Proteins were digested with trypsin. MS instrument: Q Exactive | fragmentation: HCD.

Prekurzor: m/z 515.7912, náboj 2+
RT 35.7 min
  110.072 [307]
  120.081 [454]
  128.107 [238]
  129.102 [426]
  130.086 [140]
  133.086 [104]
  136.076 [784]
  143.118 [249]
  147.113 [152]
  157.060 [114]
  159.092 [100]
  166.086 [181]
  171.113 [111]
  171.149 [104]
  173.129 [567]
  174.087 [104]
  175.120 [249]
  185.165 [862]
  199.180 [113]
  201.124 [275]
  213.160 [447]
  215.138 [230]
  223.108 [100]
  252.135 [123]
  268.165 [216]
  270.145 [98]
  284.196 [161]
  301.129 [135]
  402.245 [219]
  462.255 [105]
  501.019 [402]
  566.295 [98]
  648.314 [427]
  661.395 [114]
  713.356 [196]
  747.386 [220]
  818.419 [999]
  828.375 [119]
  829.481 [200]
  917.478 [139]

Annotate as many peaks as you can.
* 175.120 = y(1)
* 402.245 = y(3)
* 648.314 = y(5)
* 747.386 = y(6)
* 818.419 = y(7)
* 917.478 = y(8)
* 213.160 = b(2)
* 284.196 = b(3)
* 185.165 = a(2)

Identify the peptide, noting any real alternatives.
LVAVMDNLR (near certain, 99%)

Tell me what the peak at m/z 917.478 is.
The m/z 917.478 peak is y(8), meaning the last 8 residues (VAVMDNLR), charge 1+.

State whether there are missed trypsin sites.
Zero missed sites.

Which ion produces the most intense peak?
The signal at m/z 818.419 is annotated y(7): the last 7 residues (AVMDNLR), charge 1+.

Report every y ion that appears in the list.
y1, y3, y5, y6, y7 and y8.